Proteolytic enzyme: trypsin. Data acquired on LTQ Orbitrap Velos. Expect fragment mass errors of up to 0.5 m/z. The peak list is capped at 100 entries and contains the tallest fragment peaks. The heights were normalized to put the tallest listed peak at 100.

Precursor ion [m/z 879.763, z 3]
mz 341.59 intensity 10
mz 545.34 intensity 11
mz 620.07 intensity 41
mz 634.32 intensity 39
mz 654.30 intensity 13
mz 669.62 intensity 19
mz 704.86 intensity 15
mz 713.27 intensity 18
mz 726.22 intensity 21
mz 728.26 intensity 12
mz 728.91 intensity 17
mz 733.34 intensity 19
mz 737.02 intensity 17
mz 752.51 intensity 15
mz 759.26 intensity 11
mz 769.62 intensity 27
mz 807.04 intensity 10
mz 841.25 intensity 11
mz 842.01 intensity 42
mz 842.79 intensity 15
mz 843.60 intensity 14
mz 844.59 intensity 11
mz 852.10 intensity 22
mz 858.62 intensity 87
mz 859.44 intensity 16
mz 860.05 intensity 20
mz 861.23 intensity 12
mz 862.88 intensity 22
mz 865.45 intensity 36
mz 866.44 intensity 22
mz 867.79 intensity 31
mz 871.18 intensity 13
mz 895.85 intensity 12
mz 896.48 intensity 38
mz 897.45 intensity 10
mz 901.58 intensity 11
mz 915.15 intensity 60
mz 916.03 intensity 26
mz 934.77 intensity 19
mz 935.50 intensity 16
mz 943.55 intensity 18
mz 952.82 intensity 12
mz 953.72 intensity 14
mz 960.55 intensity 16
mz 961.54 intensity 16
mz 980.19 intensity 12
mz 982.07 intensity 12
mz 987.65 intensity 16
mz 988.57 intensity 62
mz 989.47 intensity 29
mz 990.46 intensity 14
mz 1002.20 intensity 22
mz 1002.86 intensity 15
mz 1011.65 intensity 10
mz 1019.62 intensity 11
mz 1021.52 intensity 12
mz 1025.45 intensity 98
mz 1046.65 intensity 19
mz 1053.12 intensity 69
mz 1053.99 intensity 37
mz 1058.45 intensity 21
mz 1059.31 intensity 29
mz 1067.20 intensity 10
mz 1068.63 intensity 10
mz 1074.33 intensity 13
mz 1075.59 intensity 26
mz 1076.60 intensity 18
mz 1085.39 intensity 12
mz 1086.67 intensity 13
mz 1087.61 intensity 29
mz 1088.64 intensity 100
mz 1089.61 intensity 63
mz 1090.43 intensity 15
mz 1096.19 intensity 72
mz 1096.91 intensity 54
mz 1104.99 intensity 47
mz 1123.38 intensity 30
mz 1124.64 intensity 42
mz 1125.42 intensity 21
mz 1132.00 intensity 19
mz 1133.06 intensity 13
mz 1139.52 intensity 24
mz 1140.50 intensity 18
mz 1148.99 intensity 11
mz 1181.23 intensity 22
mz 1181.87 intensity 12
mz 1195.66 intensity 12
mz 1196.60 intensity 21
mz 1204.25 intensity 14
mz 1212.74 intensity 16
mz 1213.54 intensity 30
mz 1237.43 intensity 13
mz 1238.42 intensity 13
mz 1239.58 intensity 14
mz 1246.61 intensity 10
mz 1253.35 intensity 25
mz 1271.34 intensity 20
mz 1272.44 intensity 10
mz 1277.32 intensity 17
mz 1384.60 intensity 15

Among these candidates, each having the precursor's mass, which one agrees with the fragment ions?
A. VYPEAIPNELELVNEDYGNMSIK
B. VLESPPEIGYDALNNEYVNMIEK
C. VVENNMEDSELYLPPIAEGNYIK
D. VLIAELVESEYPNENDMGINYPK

B, peptide VLESPPEIGYDALNNEYVNMIEK.

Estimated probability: 0.99
Marked peaks: 634.32 -> y5; 733.34 -> y6; 896.48 -> y7; 1025.45 -> y8; 1139.52 -> y9; 858.62 -> y14^2; 943.55 -> y16^2; 1104.99 -> y19^2; 752.51 -> b7; 865.45 -> b8; 1384.60 -> b13; 807.04 -> b15^2; 1181.87 -> b21^2; 866.44 -> b8 13C; 897.45 -> y7 13C; 1140.50 -> y9 13C